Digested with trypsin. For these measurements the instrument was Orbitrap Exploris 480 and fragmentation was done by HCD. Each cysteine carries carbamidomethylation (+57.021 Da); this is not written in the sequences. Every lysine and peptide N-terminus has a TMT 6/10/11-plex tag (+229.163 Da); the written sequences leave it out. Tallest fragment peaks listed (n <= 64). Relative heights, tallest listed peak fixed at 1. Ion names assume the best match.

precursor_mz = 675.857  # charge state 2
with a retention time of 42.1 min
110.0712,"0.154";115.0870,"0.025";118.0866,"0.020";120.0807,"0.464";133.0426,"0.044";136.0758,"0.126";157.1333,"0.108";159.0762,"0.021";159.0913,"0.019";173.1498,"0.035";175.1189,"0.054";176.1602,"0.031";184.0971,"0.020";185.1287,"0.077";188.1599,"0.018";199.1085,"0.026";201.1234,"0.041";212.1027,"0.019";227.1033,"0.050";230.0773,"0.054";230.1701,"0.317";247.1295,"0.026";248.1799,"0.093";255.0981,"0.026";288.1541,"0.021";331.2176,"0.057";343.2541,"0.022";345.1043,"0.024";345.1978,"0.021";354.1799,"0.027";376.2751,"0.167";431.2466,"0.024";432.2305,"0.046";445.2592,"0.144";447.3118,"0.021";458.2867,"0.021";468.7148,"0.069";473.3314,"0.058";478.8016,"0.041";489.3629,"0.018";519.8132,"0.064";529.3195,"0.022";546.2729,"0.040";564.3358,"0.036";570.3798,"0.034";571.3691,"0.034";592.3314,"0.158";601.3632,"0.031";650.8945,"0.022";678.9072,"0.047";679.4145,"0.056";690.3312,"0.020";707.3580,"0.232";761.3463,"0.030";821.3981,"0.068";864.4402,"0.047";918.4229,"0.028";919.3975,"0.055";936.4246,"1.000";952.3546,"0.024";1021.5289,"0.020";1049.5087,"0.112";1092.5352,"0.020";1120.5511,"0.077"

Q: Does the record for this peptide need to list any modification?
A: No, nothing to report.

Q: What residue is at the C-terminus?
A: It is valine (V).

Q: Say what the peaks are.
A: y1 118.0866; b1 331.2176; b2 445.2592; b3 592.3314; b4 707.3580; b5 821.3981; b6 936.4246; b7 1049.5087; b8 1120.5511; b4-17 690.3312; b6-18 918.4229; b6-17 919.3975; a3 564.3358; internal IA-28 157.1333; internal IA 185.1287; internal DN 230.0773; internal DND 345.1043; imm. F 120.0807; cleaved tag 230.1701

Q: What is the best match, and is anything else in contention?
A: TNFDNDIALV
Confidence in the match: confident, 99%
Competing matches: none

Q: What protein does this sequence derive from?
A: Complement C1s subcomponent (C1S, P09871), residues 524 to 533.

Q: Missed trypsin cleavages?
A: No site was missed.

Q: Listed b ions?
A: b1, b2, b3, b4, b5, b6, b7 and b8.

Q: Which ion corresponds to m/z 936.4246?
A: That's b6 at m/z 936.4246, in other words the first 6 residues (TNFDND), charge 1+.